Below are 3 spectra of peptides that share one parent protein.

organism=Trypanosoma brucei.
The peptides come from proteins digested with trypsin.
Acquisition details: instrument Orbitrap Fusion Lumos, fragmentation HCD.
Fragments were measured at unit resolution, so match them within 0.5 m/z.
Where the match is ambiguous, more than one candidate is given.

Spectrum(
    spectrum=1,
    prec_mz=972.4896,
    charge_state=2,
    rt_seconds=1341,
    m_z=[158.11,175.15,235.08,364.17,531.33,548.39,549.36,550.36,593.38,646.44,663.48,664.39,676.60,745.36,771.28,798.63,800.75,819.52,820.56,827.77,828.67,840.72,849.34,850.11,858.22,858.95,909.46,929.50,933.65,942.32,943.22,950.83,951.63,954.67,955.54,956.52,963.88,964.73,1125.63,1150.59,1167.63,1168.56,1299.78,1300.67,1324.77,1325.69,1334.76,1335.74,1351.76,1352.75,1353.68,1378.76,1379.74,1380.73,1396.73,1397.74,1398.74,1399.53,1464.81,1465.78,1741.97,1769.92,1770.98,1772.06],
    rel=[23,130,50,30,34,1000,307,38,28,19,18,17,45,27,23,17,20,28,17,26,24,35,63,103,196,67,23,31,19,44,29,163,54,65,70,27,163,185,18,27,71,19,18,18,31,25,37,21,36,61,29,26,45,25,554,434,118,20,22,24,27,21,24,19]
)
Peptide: TKPHEGTGTSERDPYIR
Assignment confidence: 99%
Competing matches: none
Identified fragments: [(158.11, "y1-NH3"), (175.15, "y1"), (531.33, "y4-NH3"), (548.39, "y4"), (549.36, "y4 M+1"), (593.38, "b5"), (663.48, "y5"), (676.60, "y12++"), (819.52, "y6"), (820.56, "y6 M+1"), (858.22, "y15++"), (909.46, "b9"), (963.88, "precursor-H2O++"), (1125.63, "b11"), (1334.76, "y12-NH3"), (1335.74, "y12-NH3 M+1"), (1351.76, "y12"), (1378.76, "b13-H2O"), (1379.74, "b13-NH3"), (1380.73, "b13-NH3 M+1"), (1396.73, "b13"), (1397.74, "b13 M+1"), (1465.78, "a14"), (1741.97, "a16"), (1769.92, "b16"), (1770.98, "b16 M+1")]

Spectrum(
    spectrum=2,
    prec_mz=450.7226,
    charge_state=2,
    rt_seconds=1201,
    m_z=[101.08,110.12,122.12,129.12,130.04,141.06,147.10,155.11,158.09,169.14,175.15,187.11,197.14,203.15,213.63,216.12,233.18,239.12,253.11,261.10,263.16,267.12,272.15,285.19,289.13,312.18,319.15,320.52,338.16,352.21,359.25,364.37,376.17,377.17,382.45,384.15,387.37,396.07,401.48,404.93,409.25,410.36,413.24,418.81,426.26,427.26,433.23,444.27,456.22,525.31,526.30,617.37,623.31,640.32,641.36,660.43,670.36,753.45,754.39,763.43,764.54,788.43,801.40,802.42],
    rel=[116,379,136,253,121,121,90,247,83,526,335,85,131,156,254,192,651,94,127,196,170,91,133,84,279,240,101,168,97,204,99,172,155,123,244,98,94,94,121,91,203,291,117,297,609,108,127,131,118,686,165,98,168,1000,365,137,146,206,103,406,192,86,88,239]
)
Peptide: M(+15.99)LDVHNR
Assignment confidence: 99%
Competing matches: none
Identified fragments: [(110.12, "immonium H"), (158.09, "y1-NH3"), (175.15, "y1"), (233.18, "a2"), (261.10, "b2"), (263.16, "y4++"), (272.15, "y2-NH3"), (289.13, "y2"), (376.17, "b3"), (409.25, "y3-NH3"), (426.26, "y3"), (427.26, "y3 M+1"), (525.31, "y4"), (526.30, "y4 M+1"), (623.31, "y5-NH3"), (640.32, "y5"), (641.36, "y5 M+1"), (753.45, "y6"), (754.39, "y6 M+1")]

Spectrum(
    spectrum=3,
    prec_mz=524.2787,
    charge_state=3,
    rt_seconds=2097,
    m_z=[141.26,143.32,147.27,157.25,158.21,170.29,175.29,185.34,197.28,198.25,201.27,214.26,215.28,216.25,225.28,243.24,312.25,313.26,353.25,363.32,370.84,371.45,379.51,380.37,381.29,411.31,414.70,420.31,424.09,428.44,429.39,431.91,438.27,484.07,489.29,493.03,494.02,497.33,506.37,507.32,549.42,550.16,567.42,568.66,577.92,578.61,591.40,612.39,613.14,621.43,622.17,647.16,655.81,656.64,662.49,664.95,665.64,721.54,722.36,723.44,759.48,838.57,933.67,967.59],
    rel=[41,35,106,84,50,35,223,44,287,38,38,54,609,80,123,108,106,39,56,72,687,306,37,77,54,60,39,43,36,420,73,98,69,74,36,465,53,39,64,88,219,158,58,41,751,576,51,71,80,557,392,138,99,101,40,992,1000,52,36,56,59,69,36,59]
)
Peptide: ELSSGLEDGVRPGVR
Assignment confidence: 99%
Competing matches: none
Identified fragments: [(157.25, "y1-H2O"), (175.29, "y1"), (215.28, "a2"), (225.28, "b2-H2O"), (243.24, "b2"), (312.25, "b3-H2O"), (370.84, "y7++"), (428.44, "y4"), (429.39, "y4 M+1"), (493.03, "y9++"), (549.42, "y10++"), (567.42, "y5-NH3"), (577.92, "y11++"), (664.95, "y13++"), (721.54, "y14++")]

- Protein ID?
  Uncharacterized protein (Tb11.47.0024, Q387C7).

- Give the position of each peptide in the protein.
  TKPHEGTGTSERDPYIR (76-92), ELSSGLEDGVRPGVR (343-357), MLDVHNR (697-703).

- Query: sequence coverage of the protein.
  Residue count: 39 covered of 874 total (4%).